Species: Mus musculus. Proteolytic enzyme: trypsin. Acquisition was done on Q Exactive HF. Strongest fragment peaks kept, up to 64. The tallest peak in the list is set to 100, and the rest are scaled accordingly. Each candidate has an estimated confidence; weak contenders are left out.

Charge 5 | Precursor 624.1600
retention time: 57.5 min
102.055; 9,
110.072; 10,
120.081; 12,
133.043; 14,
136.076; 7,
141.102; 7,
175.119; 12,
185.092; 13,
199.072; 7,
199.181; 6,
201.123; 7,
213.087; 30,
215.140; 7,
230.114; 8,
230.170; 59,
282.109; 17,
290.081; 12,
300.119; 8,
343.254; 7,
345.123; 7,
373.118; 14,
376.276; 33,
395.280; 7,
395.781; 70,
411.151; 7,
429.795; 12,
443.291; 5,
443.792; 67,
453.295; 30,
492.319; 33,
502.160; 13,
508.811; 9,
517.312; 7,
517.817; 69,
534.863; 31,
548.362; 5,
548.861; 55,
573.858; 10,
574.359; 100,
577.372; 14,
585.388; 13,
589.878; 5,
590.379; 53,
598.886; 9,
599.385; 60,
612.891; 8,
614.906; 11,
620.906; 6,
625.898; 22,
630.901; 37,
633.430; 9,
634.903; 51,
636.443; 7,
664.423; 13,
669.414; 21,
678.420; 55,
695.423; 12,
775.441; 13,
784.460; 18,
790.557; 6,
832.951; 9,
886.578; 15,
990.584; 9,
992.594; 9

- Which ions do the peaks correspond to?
  376.28 (y1 +K[TMT6plex]) | 790.56 (y3 +GK[TMT6plex]) | 395.78 (y3 2+) | 453.30 (y4 2+ +D) | 517.82 (y5 2+ +E) | 574.36 (y6 2+ +I) | 630.90 (y7 2+ +I) | 695.42 (y8 2+ +E) | 775.44 (y9 2+ +C[Carbamidomethyl]) | 832.95 (y10 2+ +D) | 343.25 (b1 +[TMT6plex]-L) | 886.58 (b4 +K[TMT6plex]GE) | 443.79 (b4 2+) | 492.32 (b5 2+ +P) | 548.86 (b6 2+ +L) | 599.39 (b7 2+ +T) | 634.90 (b8 2+ +A) | 678.42 (b9 2+ +S) | 784.46 (b11 2+ +PD) | 508.81 (y5-H2O 2+) | 590.38 (b7-H2O 2+) | 625.90 (b8-H2O 2+) | 669.41 (b9-H2O 2+) | 185.09 (internal-SP) | 213.09 (internal-PD) | 215.14 (internal-LT) | 282.11 (internal-SPD-H2O) | 290.08 (internal-C[Carbamidomethyl]E) | 300.12 (internal-SPD) | 373.12 (internal-PDC[Carbamidomethyl]) | 502.16 (internal-PDC[Carbamidomethyl]E) | 102.06 (imm(E)) | 133.04 (imm(C(cam))) | 230.17 (cleaved tag)

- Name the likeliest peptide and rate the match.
  1. [TMT6plex]-LK[TMT6plex]GEPLTASPDC[Carbamidomethyl]EIIEDGK[TMT6plex]K[TMT6plex] (confidence 99%)

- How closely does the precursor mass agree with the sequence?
  Theoretical m/z 624.1595; mass error +0.8 ppm.